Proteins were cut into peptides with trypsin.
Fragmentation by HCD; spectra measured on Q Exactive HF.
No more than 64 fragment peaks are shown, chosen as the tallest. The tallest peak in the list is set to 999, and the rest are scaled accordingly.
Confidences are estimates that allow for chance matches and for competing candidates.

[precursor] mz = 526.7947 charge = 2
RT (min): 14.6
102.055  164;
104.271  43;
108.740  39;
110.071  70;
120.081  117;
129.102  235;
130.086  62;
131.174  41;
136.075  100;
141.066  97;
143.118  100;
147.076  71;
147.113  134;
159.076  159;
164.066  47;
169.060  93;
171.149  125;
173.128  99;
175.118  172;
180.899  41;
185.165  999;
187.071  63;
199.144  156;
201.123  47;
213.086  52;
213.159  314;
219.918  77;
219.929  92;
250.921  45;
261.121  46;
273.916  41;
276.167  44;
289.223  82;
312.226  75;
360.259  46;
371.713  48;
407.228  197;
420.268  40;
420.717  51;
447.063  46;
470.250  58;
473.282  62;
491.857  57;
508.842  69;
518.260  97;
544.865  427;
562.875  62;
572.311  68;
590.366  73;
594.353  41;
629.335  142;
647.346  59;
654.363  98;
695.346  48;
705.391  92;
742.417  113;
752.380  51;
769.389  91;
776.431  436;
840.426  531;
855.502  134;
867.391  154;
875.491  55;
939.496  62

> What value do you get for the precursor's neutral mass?
With 1.00728 as the proton mass, (m/z − 1.00728) × 2 = 1051.575 Da.

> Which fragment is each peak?
immonium F 120.081
y1-H2O 129.102
y1-NH3 130.086
y1 147.113
a2 185.165
b2 213.159
y2 289.223
y3 360.259
y7^2 420.717
y8^2 470.250
y5-CH4SO 590.366
y5 654.363
y6-CH4SO 705.391
y6 769.389
y7-CH4SO 776.431
y7 840.426
y8-CH4SO 875.491
y8 939.496

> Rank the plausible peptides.
LVADFM[Oxidation]AK[Methyl]K - 90%

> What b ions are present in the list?
b2.

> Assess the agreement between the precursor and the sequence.
The theoretical value, m/z 526.7941, yields a relative error of +1.2 ppm.

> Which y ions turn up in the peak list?
y1, y2, y3, y5, y6, y7 and y8.

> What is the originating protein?
Alcohol dehydrogenase 1A (ADH1A, P07327), residues 332 to 340; it is shared, with other genes numbering 2.